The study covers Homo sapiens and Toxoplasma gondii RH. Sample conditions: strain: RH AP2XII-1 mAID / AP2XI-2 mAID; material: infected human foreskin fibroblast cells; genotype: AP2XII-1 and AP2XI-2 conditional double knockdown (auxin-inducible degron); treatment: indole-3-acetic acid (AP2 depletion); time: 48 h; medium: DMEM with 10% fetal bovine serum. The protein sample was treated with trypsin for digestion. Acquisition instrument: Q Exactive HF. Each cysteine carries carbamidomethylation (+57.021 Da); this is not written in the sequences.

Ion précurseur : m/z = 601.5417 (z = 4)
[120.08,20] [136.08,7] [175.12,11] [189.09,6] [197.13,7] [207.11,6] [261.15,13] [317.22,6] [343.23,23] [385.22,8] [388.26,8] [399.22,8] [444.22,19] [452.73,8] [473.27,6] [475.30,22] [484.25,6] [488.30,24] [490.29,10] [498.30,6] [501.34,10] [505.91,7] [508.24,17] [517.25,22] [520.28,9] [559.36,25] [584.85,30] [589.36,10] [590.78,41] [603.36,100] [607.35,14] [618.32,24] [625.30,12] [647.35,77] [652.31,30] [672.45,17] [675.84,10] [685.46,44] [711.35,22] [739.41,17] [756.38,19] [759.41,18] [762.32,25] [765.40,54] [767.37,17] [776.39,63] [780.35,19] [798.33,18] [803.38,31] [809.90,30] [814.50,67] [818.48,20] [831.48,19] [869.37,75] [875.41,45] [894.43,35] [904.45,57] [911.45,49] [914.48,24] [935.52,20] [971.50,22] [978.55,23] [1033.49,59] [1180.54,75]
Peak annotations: 175.12 (y1 +R); 475.30 (y4 +KAT); 647.35 (y6 +GD); 776.39 (y7 +E); 904.45 (y8 +Q); 452.73 (y8^2); 1033.49 (y9 +E); 517.25 (y9^2); 590.78 (y10^2 +F); 711.35 (y12^2 +QI); 798.33 (b7); 869.37 (b8 +A); 508.24 (y9-18^2); 189.09 (a2); 120.08 (immonium F)
Potential peptides:
#1 SEDTIHDAIQIFEQEGDKATR, 99%
Molecular formula: C101H159N29O39
Error: +1.1 ppm
Share of listed intensity explained: 31%
Bond coverage: 10 of 20
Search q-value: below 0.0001
Protein match: Alpha-soluble NSF attachment protein, putative (BN1205_071080, B9PQH9)
Organism: Toxoplasma gondii
Observed mass: 2402.138 Da